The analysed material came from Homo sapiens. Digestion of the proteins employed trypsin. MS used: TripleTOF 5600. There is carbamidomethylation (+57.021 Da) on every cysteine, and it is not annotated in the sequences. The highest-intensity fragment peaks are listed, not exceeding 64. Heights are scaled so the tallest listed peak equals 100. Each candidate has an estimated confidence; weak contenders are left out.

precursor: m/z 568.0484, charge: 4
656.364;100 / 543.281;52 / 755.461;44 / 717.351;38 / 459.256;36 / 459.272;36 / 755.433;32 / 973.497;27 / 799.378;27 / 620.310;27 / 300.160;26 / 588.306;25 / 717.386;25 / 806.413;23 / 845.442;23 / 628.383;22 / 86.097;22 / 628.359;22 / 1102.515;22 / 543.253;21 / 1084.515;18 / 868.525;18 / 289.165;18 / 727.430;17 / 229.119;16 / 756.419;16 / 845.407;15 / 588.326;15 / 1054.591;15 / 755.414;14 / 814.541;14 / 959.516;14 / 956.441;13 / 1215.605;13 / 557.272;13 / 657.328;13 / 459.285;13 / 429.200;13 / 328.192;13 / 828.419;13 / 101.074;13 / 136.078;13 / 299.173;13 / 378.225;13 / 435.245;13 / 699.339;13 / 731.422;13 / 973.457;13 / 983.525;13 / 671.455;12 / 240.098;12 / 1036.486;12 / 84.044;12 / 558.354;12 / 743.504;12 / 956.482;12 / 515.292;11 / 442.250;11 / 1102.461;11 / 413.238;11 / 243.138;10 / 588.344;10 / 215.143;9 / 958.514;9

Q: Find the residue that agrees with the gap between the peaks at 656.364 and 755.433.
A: Observed difference: 99.069. Matching residue: valine (V). Residue mass: 99.068.

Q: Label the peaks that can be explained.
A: 289.17 [y2 +NR], 459.27 [y4 +GI], 588.31 [y5 +E], 717.35 [y6 +E], 845.41 [y7 +Q], 973.46 [y8 +Q], 1102.52 [y9 +E], 1215.61 [y10 +L], 543.28 [b5], 656.36 [b6 +I], 755.43 [b7 +V], 378.23 [b7^2+], 868.53 [b8 +L], 983.53 [b9 +D], 1054.59 [b10 +A], 442.25 [y4-NH3], 699.34 [y6-H2O], 956.44 [y8-NH3], 1084.52 [y9-H2O], 543.25 [y9-NH3^2+], 727.43 [a7], 215.14 [internal-LE-CO], 229.12 [internal-LD], 243.14 [internal-LE], 300.16 [internal-LDA], 328.19 [internal-VLD], 429.20 [internal-DALE], 84.04 [E-H2O immonium], 86.10 [L/I immonium]

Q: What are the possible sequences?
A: RTPMGIVLDALEQQEEGINR (0.99)

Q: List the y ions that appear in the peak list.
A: y2, y4, y5, y6, y7, y8, y9 and y10.

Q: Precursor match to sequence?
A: Calculated m/z 568.0456 implies an error of +5.0 ppm.

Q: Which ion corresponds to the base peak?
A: The identity of the m/z 656.364 peak is b6: the first 6 residues (RTPMGI), charge 1+.

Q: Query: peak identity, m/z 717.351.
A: The ion at m/z 717.351 is y6, corresponding to the last 6 residues (EEGINR), charge 1+.